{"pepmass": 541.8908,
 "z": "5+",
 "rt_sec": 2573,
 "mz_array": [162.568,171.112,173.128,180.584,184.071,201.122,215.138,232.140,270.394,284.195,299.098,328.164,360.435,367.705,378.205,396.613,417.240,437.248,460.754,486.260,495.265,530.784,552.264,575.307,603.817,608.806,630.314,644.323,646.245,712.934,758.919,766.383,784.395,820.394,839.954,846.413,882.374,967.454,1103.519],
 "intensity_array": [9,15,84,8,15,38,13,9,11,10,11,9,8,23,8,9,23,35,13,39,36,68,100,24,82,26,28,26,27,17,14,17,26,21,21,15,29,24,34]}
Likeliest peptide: RGGHLVNVSSAAGLVALPWHGAYSASK
Confidence: fairly high
Other contenders: none
Modified residues: none; Chemical formula: C121H189N37O34; Calculated mass: 2704.4198 Da; Intensity explained: 49%; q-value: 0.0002; Protein: Short chain dehydrogenase (MSMEG_1011, A0QR74); Residues: 138-164; Protein's organism: Mycolicibacterium smegmatis; Order taken from the database: R1-N7, S10-A12, L14-V15, P18-W19, H20-K27
Labelled peaks: y8 820.394 | y10 1103.519 | y10(2+) 552.264 | y11(2+) 608.806 | y12(2+) 644.323 | b7(2+) 367.705 | b8(2+) 417.240 | b9(2+) 460.754 | b12(2+) 575.307 | b13(2+) 603.817 | b10-18(2+) 495.265 | b11-18(2+) 530.784 | int(GL) 171.112 | int(LVA) 284.195

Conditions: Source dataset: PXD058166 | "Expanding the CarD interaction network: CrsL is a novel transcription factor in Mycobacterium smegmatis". Organism of origin: Mycolicibacterium smegmatis. Conditions of this sample: material: cells; genotype: CarD-FLAG; treatment: anhydrotetracycline induction; dose: 1 ng/mL anhydrotetracycline; time: stationary phase (24 h); medium: Middlebrook 7H9 with 0.2% glycerol and 0.05% Tween 80; extract: anti-FLAG immunoprecipitation eluate. Digested with trypsin. The spectra come from Orbitrap Fusion Lumos, and fragmentation was by HCD.